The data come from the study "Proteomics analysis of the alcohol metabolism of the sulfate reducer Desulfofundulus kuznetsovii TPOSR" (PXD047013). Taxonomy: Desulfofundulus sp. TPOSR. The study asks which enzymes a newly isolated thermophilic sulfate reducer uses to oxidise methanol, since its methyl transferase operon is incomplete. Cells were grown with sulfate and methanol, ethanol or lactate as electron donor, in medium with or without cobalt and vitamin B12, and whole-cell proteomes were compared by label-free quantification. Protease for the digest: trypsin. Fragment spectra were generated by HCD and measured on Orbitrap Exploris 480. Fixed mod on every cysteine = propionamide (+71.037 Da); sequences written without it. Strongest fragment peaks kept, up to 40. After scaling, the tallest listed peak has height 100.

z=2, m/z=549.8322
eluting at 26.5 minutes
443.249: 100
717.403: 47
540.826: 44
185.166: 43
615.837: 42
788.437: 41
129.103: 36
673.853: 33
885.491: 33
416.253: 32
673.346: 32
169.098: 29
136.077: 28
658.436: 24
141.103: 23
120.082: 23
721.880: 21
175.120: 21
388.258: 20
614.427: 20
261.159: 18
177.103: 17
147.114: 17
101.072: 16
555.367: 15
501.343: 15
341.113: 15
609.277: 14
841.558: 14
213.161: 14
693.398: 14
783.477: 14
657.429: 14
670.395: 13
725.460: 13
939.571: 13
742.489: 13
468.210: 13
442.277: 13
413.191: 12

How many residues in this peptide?
Peptide length = 9 residues.

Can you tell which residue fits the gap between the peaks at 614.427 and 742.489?
The spacing comes out at 128.062. That corresponds to glutamine (Q), residue mass 128.059.

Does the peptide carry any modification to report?
Modifications to report: none.

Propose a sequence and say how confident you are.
{"QEVQLILQK": "99%"}

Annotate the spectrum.
y1 at 147.114; y3 at 388.258; y4 at 501.343; y5 at 614.427; y6 at 742.489; y7 at 841.558; y1-H2O at 129.103; y6-NH3 at 725.460; b4-NH3 at 468.210; b6-H2O at 693.398; a1 at 101.072; p-H2O++ at 540.826
Probably mixed in: VLPAGMLPATK (2+, m/z 549.33): b2 at 213.161; y4 at 416.253; y7 at 717.403; y8 at 788.437; y9 at 885.491